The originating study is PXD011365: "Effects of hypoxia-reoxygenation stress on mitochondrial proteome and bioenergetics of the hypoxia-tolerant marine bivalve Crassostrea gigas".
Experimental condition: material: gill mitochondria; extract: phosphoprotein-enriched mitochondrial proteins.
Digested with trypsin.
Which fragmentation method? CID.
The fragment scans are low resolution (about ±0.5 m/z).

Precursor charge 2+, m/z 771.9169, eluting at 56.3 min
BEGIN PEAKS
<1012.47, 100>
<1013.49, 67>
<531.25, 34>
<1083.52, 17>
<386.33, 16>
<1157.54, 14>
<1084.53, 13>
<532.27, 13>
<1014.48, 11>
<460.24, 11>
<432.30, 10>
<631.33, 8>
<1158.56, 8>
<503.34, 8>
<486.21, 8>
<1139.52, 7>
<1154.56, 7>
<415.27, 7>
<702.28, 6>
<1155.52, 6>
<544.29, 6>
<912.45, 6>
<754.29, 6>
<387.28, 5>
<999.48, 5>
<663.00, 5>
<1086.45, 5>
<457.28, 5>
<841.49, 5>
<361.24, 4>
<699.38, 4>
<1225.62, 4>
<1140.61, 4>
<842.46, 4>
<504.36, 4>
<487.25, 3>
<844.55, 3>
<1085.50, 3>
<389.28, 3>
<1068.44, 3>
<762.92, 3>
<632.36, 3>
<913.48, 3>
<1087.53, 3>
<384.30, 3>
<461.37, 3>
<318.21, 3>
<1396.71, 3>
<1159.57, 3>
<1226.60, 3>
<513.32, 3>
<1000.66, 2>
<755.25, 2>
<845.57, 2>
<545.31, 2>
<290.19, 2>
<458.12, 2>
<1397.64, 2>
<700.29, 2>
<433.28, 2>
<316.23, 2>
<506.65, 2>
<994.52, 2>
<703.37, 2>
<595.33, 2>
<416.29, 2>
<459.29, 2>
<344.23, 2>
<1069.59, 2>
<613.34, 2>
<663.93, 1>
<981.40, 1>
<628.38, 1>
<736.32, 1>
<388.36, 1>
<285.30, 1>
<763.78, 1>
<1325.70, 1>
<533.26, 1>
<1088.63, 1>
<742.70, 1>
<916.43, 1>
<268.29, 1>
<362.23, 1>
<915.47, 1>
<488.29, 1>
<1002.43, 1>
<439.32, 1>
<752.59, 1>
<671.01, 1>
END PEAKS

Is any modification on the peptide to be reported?
No modification to report.

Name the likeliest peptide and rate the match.
FAVAAAPAAAASSAPAAK
Confidence: 0.99

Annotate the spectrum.
y12+ 1012.47
y12+ isotope 1013.49
b6+ 531.25
y13+ 1083.52
y4+ 386.33
b14+ 1157.54
y13+ isotope 1084.53
b6+ isotope 532.27
b5+ 460.24
a5+ 432.30
y7+ 631.33
b14+ isotope 1158.56
a6+ 503.34
b14-H2O+ 1139.52
y14+ 1154.56
y8+ 702.28
y14+ isotope 1155.52
y6+ 544.29
b11+ 912.45
b12+ 999.48
y16++ 663.00
b13+ 1086.45
y5+ 457.28
b10+ 841.49
a4+ 361.24
b8+ 699.38
y15+ 1225.62
b14-H2O+ isotope 1140.61
y10+ 844.55
b4+ 389.28
b13-H2O+ 1068.44
precursor-H2O++ 762.92
y7+ isotope 632.36
b11+ isotope 913.48
b13+ isotope 1087.53
b5+ isotope 461.37
b3+ 318.21
b17+ 1396.71
b6-H2O+ 513.32
b12+ isotope 1000.66
y6+ isotope 545.31
a3+ 290.19
y5+ isotope 458.12
b17+ isotope 1397.64
b8+ isotope 700.29
y8+ isotope 703.37
b13-H2O+ isotope 1069.59

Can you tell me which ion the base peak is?
m/z 1012.47 is assigned as y12+, that is, the last 12 residues (PAAAASSAPAAK), charge 1+.

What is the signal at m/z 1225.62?
m/z 1225.62 is identified as y15+, representing the last 15 residues (AAAPAAAASSAPAAK), charge 1+.

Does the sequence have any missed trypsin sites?
No.

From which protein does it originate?
60S acidic ribosomal protein P0 (CGI_10010682, K1QWX2), residues 275 to 292 (other genes whose proteins hold it: 1).